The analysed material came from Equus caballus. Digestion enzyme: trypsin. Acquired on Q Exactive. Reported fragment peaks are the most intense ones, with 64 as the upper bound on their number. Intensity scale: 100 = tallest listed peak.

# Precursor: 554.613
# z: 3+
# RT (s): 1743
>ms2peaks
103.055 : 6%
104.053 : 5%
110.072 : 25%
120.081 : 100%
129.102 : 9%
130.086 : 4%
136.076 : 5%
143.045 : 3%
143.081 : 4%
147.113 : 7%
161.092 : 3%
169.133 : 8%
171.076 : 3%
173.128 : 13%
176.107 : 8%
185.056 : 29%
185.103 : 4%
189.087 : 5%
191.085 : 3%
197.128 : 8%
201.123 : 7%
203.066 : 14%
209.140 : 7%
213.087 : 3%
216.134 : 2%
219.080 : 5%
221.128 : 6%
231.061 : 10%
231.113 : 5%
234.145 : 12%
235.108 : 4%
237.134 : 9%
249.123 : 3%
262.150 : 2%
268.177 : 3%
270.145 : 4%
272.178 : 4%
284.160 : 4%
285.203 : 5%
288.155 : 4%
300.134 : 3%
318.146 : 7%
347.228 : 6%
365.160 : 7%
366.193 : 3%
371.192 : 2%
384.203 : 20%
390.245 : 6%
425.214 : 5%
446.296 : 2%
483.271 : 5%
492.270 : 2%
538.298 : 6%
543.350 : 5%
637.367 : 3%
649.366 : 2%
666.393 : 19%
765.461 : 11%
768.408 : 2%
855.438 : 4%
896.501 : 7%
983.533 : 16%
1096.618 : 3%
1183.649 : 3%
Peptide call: DDFTSLSMVLYSRK
Estimated confidence: 98%
Alternatives: none close
Modifications: none; Chemical formula: C73H116N18O24S; Share of listed intensity explained: 58%; Backbone bonds with an ion: 9 of 13; Source protein: Vitamin D-binding protein (GC, F6T0P6); Location: 52-65; Species: Equus caballus; Residues the ladder does not order: F3-T4, L10-Y11, S12-R13
Peak identities:
- y1 +K, 147.113
- y3 +SR, 390.245
- y5 +LY, 666.393
- y6 +V, 765.461
- y7 +M, 896.501
- y8 +S, 983.533
- y8++, 492.270
- y9 +L, 1096.618
- y10 +S, 1183.649
- b2 +DD, 231.061
- y1-H2O, 129.102
- y1-NH3, 130.086
- y2-H2O, 285.203
- y5-NH3, 649.366
- a2, 203.066
- internal TS-CO, 161.092
- internal TS-H2O, 171.076
- internal SL-CO, 173.128
- internal TS, 189.087
- internal SM-CO, 191.085
- internal SL, 201.123
- internal SM, 219.080
- internal FT-CO, 221.128
- internal FT-H2O, 231.113
- internal FT, 249.123
- internal SLS-H2O, 270.145
- internal SLS, 288.155
- internal SMV, 318.146
- imm(M), 104.053
- imm(F), 120.081
- imm(Y), 136.076
Probably mixed in: FVHVPDTFDGHFDGVPVISK [z=4] - y2 234.145, y3 347.228, b3 384.203, y4 446.296, b4 483.271, y5 543.350